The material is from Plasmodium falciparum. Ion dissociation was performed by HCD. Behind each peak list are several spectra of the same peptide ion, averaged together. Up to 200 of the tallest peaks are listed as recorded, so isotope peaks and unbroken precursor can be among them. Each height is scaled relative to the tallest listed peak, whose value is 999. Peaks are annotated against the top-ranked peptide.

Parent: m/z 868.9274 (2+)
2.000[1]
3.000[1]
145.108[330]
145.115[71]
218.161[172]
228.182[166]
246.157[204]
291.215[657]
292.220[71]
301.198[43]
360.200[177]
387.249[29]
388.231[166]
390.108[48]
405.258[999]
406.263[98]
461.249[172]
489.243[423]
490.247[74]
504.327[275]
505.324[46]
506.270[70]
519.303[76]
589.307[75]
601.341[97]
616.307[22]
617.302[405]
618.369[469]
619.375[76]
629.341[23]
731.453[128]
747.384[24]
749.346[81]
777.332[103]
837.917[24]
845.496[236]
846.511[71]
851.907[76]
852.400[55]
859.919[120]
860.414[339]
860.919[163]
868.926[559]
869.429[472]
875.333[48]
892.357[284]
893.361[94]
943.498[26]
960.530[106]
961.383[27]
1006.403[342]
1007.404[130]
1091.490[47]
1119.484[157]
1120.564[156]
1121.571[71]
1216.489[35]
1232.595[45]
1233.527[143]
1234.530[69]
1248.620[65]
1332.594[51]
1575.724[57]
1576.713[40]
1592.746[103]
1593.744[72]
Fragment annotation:
291.215 → y1
405.258 → y2
504.327 → y3
618.369 → y4
731.453 → y5
845.496 → y6
960.530 → y7
1120.564 → y8
1248.620 → y9
246.157 → b1
360.200 → b2
489.243 → b3
617.302 → b4
777.332 → b5
892.357 → b6
1006.403 → b7
1119.484 → b8
1233.527 → b9
1332.594 → b10
387.249 → y2-H2O
388.231 → y2-NH3
601.341 → y4-NH3
943.498 → y7-NH3
875.333 → b6-NH3
218.161 → a1
461.249 → a3
589.307 → a4
749.346 → a5
1091.490 → a8
859.919 → precursor-H2O 2+
860.414 → precursor-NH3 2+
868.926 → precursor 2+
390.108 → internal-C(+57.02)DN
145.108 → intact tag
292.220 → y1 iso1
406.263 → y2 iso1
490.247 → b3 iso1
505.324 → y3 iso1
619.375 → y4 iso1
846.511 → y6 iso1
860.919 → precursor-NH3 2+ iso1
869.429 → precursor 2+ iso1
893.361 → b6 iso1
1007.404 → b7 iso1
1121.571 → y8 iso1
1234.530 → b9 iso1
Top candidate: (+144.10)-TNEQC(+57.02)DNINVNK(+144.10) 99%
Calculated monoisotopic mass: 1735.8403 Da
Intensity explained: 90%
Bond coverage: 11 of 11
Order not shown by the fragments: none